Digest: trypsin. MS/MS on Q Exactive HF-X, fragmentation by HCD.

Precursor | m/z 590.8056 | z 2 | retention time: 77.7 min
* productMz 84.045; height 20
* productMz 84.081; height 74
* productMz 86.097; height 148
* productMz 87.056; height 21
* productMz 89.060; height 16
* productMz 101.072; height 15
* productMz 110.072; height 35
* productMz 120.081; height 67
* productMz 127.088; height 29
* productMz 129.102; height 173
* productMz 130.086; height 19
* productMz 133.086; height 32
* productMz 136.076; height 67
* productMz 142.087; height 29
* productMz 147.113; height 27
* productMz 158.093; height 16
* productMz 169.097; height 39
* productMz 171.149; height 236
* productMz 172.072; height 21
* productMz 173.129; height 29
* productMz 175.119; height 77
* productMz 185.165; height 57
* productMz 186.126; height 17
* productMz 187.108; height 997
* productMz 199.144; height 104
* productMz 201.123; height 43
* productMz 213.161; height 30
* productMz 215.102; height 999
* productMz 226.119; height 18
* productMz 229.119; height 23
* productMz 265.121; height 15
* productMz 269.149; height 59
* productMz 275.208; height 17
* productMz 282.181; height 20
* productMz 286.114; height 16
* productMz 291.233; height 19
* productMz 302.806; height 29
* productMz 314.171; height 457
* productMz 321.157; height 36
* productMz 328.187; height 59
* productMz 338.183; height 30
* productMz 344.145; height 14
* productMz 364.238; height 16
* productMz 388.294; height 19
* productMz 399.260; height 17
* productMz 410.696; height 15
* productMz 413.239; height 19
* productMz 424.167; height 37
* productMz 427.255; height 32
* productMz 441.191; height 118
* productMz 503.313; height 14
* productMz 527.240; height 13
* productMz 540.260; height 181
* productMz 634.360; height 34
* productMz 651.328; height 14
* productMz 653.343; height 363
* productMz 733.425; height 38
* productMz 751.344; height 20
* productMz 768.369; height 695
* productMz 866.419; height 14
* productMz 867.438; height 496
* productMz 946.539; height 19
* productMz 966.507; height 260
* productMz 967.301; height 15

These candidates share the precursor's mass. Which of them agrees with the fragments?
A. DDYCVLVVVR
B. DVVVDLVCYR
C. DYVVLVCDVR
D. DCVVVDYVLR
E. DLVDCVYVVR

Option B, DVVVDLVCYR.

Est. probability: 0.99
Fragment ions:
- 86.097: imm(L/I)
- 136.076: imm(Y)
- 158.093: y1-17
- 171.149: int VV-28
- 175.119: y1
- 185.165: int LV-28
- 187.108: a2
- 199.144: int VV
- 201.123: int DL-28
- 213.161: int LV
- 215.102: b2
- 229.119: int DL
- 314.171: b3
- 321.157: y2-17
- 328.187: int VDL
- 338.183: y2
- 413.239: b4
- 424.167: y3-17
- 427.255: int VVDL
- 441.191: y3
- 540.260: y4
- 653.343: y5
- 751.344: y6-17
- 768.369: y6
- 867.438: y7
- 966.507: y8